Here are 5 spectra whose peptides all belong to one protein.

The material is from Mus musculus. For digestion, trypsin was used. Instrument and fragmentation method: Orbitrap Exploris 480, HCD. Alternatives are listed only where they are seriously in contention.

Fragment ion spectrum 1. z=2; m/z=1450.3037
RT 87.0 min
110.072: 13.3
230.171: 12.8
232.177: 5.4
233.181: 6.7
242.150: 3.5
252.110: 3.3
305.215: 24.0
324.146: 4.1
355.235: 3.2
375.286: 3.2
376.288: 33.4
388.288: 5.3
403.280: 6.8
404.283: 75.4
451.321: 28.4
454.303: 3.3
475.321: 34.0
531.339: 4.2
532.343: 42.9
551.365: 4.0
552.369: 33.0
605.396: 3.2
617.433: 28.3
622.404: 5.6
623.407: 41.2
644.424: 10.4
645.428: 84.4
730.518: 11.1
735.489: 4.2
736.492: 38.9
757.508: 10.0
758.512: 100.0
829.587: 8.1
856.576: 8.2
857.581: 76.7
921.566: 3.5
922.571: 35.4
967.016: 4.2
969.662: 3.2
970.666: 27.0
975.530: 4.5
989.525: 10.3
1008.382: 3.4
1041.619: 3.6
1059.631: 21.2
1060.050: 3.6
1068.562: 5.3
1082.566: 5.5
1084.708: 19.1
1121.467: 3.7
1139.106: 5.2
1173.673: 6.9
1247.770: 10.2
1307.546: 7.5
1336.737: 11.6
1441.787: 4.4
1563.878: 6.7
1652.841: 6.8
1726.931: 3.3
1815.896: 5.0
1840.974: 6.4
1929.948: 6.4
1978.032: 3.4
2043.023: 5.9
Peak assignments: 451.32 [y1]; 552.37 [y2]; 623.41 [y3]; 736.49 [y4]; 922.57 [y5]; 1059.63 [y6]; 1173.67 [y7]; 1336.74 [y8]; 1652.84 [y11]; 1815.90 [y12]; 1929.95 [y13]; 2043.02 [y14]; 404.28 [b1]; 475.32 [b2]; 532.34 [b3]; 645.43 [b4]; 758.51 [b5]; 857.58 [b6]; 970.67 [b7]; 1084.71 [b8]; 1247.77 [b9]; 1563.88 [b12]; 1726.93 [b13]; 1840.97 [b14]; 1978.03 [b15]; 989.53 [b15^2+]; 1082.57 [b16^2+]; 1139.11 [b17^2+]; 605.40 [y3-H2O]; 1041.62 [y6-H2O]; 376.29 [a1]; 617.43 [a4]; 730.52 [a5]; 829.59 [a6]; 1441.79 [p-NH3^2+]; 242.15 [internal AGL]; 252.11 [internal NH]; 324.15 [internal HW]; 355.24 [internal AGLL]; 110.07 [immonium H]; 305.22 [tag ion]
First choice: [TMTpro]-VAGLLVLNYSNDYNHWLATK[TMTpro]
How sure: 99%

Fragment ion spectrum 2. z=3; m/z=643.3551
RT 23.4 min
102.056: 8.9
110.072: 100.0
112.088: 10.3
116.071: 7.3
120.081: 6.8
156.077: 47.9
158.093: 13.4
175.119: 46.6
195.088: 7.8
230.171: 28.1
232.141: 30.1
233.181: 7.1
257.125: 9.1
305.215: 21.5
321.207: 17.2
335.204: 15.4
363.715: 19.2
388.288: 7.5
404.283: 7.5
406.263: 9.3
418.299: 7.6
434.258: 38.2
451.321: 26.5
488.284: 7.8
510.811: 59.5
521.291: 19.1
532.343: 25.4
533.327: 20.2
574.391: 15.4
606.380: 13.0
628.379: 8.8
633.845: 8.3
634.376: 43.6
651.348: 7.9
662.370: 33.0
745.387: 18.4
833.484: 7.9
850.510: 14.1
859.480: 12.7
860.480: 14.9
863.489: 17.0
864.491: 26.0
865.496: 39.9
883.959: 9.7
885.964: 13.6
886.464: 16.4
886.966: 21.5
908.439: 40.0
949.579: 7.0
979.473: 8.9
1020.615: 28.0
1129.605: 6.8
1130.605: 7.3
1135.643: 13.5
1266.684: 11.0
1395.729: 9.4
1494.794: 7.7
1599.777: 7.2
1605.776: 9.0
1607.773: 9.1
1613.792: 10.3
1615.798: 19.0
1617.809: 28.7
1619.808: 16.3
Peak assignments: 175.12 [y1]; 232.14 [y2]; 850.51 [y5]; 949.58 [y6]; 1020.62 [y7]; 510.81 [y7^2+]; 1135.64 [y8]; 1266.68 [y9]; 633.85 [y9^2+]; 1395.73 [y10]; 1494.79 [y11]; 434.26 [b1]; 533.33 [b2]; 662.37 [b3]; 908.44 [b5]; 979.47 [b6]; 158.09 [y1-NH3]; 833.48 [y5-NH3]; 406.26 [a1]; 634.38 [a3]; 102.06 [immonium E]; 112.09 [immonium R-NH3]; 305.22 [tag ion]
First choice: [TMTpro]-EVEMDAVGK[TMTpro]EGR
How sure: 99%

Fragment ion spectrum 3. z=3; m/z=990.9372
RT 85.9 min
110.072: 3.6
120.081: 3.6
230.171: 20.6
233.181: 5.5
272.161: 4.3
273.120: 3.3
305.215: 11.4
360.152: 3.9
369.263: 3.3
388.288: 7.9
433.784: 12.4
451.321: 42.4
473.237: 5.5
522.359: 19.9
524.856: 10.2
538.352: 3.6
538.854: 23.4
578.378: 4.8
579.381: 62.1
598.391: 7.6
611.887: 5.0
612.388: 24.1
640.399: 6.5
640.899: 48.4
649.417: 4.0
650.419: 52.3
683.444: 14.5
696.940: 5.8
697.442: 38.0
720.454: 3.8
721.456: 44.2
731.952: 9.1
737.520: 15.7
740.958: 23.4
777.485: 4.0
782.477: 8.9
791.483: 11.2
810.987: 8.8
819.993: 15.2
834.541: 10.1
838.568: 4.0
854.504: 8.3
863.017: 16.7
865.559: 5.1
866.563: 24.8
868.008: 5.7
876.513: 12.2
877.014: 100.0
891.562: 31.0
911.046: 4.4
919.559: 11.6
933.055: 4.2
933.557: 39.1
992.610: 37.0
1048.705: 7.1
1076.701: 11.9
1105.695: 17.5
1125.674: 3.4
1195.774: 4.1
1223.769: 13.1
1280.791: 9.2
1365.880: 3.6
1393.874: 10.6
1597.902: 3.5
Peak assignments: 451.32 [y1]; 522.36 [y2]; 579.38 [y3]; 650.42 [y4]; 721.46 [y5]; 834.54 [y6]; 891.56 [y7]; 992.61 [y8]; 1105.70 [y9]; 737.52 [b1]; 369.26 [b1^2+]; 866.56 [b2]; 433.78 [b2^2+]; 1076.70 [b4]; 538.85 [b4^2+]; 1223.77 [b5]; 612.39 [b5^2+]; 1280.79 [b6]; 640.90 [b6^2+]; 1393.87 [b7]; 697.44 [b7^2+]; 740.96 [b8^2+]; 791.48 [b9^2+]; 819.99 [b10^2+]; 877.01 [b11^2+]; 933.56 [b12^2+]; 1125.67 [b16^2+]; 731.95 [b8-H2O^2+]; 782.48 [b9-H2O^2+]; 810.99 [b10-H2O^2+]; 868.01 [b11-H2O^2+]; 838.57 [a2]; 1048.71 [a4]; 1195.77 [a5]; 1365.88 [a7]; 272.16 [internal ITG]; 273.12 [internal TGN]; 360.15 [internal STGN]; 120.08 [immonium F]; 305.22 [tag ion]
First choice: [TMTpro]-K[TMTpro]EPLFGISTGNIITGLAAGAK[TMTpro]
How sure: 99%

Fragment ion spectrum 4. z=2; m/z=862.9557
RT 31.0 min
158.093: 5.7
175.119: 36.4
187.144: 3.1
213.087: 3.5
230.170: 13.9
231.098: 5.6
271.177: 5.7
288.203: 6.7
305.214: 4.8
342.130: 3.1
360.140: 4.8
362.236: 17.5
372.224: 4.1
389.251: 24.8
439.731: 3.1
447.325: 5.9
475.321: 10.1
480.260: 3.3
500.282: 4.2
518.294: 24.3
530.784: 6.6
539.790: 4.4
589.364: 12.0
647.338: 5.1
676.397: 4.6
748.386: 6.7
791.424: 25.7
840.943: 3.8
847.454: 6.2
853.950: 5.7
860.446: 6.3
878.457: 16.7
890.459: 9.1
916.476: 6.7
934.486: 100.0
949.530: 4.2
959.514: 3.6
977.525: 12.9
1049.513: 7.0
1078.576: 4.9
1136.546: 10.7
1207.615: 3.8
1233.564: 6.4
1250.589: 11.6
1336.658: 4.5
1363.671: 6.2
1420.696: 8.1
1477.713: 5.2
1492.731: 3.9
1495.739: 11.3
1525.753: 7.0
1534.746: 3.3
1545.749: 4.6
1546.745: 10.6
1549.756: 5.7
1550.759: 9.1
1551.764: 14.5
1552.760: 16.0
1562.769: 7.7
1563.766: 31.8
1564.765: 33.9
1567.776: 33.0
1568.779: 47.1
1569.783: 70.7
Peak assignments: 175.12 [y1]; 288.20 [y2]; 389.25 [y3]; 518.29 [y4]; 647.34 [y5]; 748.39 [y6]; 847.45 [y7]; 934.49 [y8]; 1049.51 [y9]; 1136.55 [y10]; 1250.59 [y11]; 1363.67 [y12]; 362.24 [b1]; 475.32 [b2]; 589.36 [b3]; 676.40 [b4]; 791.42 [b5]; 878.46 [b6]; 977.53 [b7]; 1078.58 [b8]; 1207.62 [b9]; 1336.66 [b10]; 158.09 [y1-NH3]; 271.18 [y2-NH3]; 372.22 [y3-NH3]; 500.28 [y4-H2O]; 916.48 [y8-H2O]; 1233.56 [y11-NH3]; 860.45 [b6-H2O]; 959.51 [b7-H2O]; 447.33 [a2]; 949.53 [a7]; 853.95 [p-H2O^2+]; 213.09 [internal TE-H2O]; 231.10 [internal TE]; 342.13 [internal TEE-H2O]; 360.14 [internal TEE]; 305.21 [tag ion]
First choice: [TMTpro]-GLNSDSVTEETLR
How sure: 99%

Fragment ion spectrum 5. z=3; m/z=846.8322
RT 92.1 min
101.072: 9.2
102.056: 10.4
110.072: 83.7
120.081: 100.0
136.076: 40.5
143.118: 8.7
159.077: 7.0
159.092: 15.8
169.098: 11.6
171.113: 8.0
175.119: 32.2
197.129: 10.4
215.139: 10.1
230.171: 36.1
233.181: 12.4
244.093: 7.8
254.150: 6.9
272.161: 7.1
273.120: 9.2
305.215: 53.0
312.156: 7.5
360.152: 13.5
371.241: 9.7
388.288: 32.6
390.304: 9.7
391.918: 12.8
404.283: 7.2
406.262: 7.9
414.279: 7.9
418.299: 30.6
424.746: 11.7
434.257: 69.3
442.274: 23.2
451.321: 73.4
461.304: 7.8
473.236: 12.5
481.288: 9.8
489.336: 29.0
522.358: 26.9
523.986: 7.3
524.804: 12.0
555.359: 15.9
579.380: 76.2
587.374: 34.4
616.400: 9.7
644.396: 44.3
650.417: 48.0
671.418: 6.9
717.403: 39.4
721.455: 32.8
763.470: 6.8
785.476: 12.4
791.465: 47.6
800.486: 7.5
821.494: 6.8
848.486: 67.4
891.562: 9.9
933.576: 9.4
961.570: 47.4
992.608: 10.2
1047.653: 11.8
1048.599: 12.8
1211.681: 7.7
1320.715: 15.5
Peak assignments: 451.32 [y1]; 522.36 [y2]; 579.38 [y3]; 650.42 [y4]; 721.46 [y5]; 891.56 [y7]; 992.61 [y8]; 434.26 [b1]; 644.40 [b3]; 791.47 [b4]; 848.49 [b5]; 961.57 [b6]; 1048.60 [b7]; 1320.72 [b10]; 406.26 [a1]; 616.40 [a3]; 763.47 [a4]; 933.58 [a6]; 143.12 [internal GI-CO]; 159.08 [internal TG]; 171.11 [internal GI]; 197.13 [internal IT-H2O]; 215.14 [internal IT]; 254.15 [internal ITG-H2O]; 272.16 [internal ITG]; 273.12 [internal TGN]; 360.15 [internal STGN]; 102.06 [immonium E]; 120.08 [immonium F]; 305.22 [tag ion]
First choice: [TMTpro]-EPLFGISTGNIITGLAAGAK[TMTpro]
How sure: 99%

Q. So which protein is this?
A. Carbamoyl-phosphate synthase [ammonia], mitochondrial (Cps1, Q8C196).

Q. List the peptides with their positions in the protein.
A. VAGLLVLNYSNDYNHWLATK (128-147), KEPLFGISTGNIITGLAAGAK (287-307), EPLFGISTGNIITGLAAGAK (288-307), GLNSDSVTEETLR (893-905), EVEMDAVGKEGR (1175-1186).

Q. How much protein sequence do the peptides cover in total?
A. Coverage by residue: 66 of 1500 (4%).